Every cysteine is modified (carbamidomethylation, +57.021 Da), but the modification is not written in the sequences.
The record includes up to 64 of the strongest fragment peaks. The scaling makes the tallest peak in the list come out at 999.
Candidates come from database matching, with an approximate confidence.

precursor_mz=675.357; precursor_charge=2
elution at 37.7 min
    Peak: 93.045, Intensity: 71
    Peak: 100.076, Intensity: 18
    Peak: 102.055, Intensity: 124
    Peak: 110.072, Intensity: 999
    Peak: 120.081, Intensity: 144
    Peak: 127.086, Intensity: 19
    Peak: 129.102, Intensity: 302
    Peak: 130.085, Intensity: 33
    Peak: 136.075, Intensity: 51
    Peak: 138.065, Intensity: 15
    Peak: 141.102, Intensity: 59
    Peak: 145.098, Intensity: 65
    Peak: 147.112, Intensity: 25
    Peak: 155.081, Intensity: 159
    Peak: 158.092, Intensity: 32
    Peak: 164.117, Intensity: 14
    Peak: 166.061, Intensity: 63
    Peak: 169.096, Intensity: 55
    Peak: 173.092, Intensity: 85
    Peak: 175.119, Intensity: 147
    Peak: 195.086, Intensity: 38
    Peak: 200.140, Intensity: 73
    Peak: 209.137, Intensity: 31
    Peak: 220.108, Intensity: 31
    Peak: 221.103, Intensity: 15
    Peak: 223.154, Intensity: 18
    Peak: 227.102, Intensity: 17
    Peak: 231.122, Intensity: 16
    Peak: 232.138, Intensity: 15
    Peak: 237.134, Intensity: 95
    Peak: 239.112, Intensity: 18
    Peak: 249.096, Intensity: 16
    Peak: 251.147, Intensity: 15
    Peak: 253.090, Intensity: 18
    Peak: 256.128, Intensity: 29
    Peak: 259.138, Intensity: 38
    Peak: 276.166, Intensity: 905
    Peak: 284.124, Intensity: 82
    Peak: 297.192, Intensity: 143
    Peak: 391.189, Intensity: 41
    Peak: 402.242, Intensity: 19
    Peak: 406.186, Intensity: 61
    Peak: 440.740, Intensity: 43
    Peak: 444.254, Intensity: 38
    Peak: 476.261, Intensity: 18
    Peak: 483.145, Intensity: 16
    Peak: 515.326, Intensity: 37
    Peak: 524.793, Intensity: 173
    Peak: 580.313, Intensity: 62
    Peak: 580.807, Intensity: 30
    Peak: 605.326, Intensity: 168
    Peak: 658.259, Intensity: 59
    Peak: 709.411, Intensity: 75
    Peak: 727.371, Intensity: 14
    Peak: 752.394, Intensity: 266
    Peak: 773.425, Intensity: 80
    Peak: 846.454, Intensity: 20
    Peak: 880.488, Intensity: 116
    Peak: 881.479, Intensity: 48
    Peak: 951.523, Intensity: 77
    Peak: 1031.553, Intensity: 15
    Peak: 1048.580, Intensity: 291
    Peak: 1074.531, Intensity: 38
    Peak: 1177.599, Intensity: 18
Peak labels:
m/z 102.055: immonium E
m/z 120.081: immonium F
m/z 141.102: int. PA-CO
m/z 145.098: a2
m/z 155.081: b2-H2O
m/z 158.092: y1-NH3
m/z 169.096: int. PA
m/z 173.092: b2
m/z 175.119: y1
m/z 200.140: int. AK
m/z 227.102: int. EP
m/z 259.138: y2-NH3
m/z 276.166: y2
m/z 284.124: b3-H2O
m/z 297.192: int. PAK
m/z 391.189: y3
m/z 476.261: y8++
m/z 524.793: y9++
m/z 580.313: b6-H2O
m/z 580.807: y10-NH3++
m/z 605.326: y5
m/z 727.371: b7-H2O
m/z 752.394: y6
m/z 880.488: y7
m/z 951.523: y8
m/z 1031.553: y9-NH3
m/z 1048.580: y9
m/z 1074.531: b10
Leading candidate: ATEPAKFTIDTR
Estimated probability: 0.99
PTMs: none
Molecular formula: C59H96N16O20
Theoretical neutral mass: 1348.6987 Da
Intensity explained: 58%
Measured neutral mass: 1348.699 Da
Order not shown by the fragments: A1-T2, T8-I9

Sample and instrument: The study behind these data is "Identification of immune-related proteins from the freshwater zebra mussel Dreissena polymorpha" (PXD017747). organism=Dreissena polymorpha. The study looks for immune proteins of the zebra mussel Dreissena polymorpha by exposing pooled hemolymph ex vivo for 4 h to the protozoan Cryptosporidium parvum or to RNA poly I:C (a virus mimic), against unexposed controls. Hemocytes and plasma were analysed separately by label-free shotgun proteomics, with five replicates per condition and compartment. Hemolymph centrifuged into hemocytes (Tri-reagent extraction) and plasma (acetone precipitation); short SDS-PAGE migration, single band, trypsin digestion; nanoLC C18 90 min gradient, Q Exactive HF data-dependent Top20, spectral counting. For digestion, trypsin was used. Measured on Q Exactive HF.